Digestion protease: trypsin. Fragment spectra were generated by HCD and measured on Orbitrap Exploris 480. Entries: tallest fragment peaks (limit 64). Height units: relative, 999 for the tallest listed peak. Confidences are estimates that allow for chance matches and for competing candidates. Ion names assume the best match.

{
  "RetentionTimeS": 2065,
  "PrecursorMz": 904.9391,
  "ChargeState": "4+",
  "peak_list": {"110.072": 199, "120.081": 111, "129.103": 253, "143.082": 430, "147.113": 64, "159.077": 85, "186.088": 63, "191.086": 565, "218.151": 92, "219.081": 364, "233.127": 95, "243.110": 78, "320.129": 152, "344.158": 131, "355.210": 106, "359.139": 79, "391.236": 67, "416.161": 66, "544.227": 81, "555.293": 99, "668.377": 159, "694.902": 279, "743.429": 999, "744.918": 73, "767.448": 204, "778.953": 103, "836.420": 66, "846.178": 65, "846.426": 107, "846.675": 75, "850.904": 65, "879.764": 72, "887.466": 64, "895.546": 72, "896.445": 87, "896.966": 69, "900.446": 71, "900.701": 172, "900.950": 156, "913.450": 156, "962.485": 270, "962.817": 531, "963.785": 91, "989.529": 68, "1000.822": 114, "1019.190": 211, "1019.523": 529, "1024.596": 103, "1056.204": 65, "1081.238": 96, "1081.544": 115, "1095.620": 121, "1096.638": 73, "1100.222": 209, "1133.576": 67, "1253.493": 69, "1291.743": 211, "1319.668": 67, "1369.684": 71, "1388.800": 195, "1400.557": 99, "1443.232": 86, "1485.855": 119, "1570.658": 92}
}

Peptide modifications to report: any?
No.

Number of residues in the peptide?
A total of 33 residues.

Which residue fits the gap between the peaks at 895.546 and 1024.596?
The two peaks differ by 129.050; this matches glutamate (E), residue mass 129.043.

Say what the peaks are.
  147.11 y1
  218.15 y2
  355.21 y3
  555.29 y5
  668.38 y6
  767.45 y7
  895.55 y8
  1024.60 y9
  1095.62 y10
  1291.74 y12
  1388.80 y13
  694.90 y13²⁺
  1485.86 y14
  743.43 y14²⁺
  778.95 y15²⁺
  989.53 y18²⁺
  879.76 y23³⁺
  1369.68 y24²⁺
  913.45 y24³⁺
  962.49 y25³⁺
  219.08 b2
  320.13 b3
  129.10 y1-H2O
  359.14 b4-H2O
  416.16 b5-H2O
  544.23 b6-H2O
  191.09 a2
  900.45 precursor-H2O⁴⁺
  159.08 internal TG
  186.09 internal GQ
  243.11 internal GGQ
  344.16 internal TGGQ
  391.24 internal PPPV
  110.07 immonium H
  120.08 immonium F
  900.70 precursor-H2O⁴⁺ M+1
  900.95 precursor-H2O⁴⁺ M+2
  962.82 y25³⁺ M+1

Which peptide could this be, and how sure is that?
1. SMTGGQGLFTMEFDHYEEAPPPVAEKVIAEHAK (prob. 99%)

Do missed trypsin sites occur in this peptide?
Cleavage did not occur after K26; the total is 1.